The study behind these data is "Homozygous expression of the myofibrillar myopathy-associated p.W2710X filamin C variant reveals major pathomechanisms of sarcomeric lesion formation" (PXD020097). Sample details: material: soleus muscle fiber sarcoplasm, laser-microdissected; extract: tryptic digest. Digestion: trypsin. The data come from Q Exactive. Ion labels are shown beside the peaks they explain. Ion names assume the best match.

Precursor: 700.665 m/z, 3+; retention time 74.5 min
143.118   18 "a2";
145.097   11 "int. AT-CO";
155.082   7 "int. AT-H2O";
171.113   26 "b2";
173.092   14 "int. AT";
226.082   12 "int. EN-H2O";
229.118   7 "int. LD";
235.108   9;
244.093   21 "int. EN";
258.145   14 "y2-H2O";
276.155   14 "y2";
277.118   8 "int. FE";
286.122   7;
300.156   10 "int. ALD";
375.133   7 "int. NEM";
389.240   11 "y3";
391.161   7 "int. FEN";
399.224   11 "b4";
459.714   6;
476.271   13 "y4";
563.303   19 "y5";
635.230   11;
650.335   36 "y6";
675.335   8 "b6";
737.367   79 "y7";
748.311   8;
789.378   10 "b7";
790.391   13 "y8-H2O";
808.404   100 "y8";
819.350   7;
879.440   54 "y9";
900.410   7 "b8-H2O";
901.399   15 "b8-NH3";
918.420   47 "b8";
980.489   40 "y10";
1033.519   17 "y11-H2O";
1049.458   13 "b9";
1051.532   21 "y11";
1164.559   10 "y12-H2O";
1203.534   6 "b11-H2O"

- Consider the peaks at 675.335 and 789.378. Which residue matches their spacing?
  The gap amounts to 114.043; the matching residue is asparagine (N) at residue mass 114.043.

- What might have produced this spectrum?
  VALDFENEMATAASSSSLEK
Estimated confidence: 99%
Other possibilities: -

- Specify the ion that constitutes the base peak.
  At m/z 808.404: y8, corresponding to the last 8 residues (ASSSSLEK), charge 1+.